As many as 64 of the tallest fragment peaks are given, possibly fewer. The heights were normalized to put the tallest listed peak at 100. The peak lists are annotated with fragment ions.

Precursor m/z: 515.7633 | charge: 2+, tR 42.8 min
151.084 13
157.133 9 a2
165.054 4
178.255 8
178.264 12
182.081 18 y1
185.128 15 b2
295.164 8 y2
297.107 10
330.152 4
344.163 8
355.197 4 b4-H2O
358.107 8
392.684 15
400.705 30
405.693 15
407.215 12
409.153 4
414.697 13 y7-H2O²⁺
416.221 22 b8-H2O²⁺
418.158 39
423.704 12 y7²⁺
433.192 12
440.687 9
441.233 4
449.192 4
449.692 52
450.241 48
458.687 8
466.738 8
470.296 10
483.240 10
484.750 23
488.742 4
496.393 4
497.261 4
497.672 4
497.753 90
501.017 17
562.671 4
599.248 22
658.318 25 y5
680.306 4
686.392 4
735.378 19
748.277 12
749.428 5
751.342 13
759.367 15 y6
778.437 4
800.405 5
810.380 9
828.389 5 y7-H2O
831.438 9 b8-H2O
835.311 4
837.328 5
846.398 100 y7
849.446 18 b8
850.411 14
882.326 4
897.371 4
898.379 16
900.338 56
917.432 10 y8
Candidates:
1. IASTPHELY, 99%
Elemental formula: C47H71N11O15 | Bond coverage: 6 of 8 | Protein match: Collagen alpha-2(VI) chain (COL6A2, P12110) | Protein's organism: Homo sapiens | Precursor neutral mass: 1029.512 Da | Stretches of unproven order: P5-E7

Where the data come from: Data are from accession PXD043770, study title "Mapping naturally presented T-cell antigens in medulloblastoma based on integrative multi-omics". Material from Homo sapiens was analysed. Recorded for this sample: material: brain tumor tissue; clinical group: medulloblastoma; extract: HLA class I immunoprecipitation (W6/32). No protease step here; the peptides were measured undigested. Spectra were acquired by CID fragmentation; the instrument was Orbitrap Fusion Lumos.